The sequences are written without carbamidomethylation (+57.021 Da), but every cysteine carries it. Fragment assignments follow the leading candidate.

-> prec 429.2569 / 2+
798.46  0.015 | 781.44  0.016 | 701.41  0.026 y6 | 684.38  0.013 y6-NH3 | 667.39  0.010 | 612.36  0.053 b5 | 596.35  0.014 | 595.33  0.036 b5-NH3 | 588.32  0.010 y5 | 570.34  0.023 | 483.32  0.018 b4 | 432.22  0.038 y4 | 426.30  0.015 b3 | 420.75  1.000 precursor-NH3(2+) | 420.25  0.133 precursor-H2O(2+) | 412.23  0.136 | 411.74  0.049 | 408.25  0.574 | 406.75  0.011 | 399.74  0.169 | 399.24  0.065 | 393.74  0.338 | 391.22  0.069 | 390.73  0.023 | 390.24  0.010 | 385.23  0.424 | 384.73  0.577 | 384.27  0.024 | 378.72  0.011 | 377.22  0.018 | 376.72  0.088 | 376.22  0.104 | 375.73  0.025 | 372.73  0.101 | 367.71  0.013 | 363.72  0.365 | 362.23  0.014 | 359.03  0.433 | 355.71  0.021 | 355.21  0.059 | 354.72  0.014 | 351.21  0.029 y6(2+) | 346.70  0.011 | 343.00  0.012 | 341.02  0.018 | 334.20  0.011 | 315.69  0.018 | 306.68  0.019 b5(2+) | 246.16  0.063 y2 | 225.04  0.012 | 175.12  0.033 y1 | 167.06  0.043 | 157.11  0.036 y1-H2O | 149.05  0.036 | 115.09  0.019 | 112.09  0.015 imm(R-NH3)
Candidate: RLRGEAR [very likely]; else RRLGEAR [long shot]
Modifications: none; Calculated mass: 856.4991 Da; Precursor error: +0.1 ppm; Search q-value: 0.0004; Protein's organism: Mus musculus

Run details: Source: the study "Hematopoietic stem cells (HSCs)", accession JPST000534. The sample comes from Mus musculus. Sample details: material: hematopoietic stem cells. The proteins had been digested by trypsin. Mass spectrometer: Orbitrap Fusion Lumos.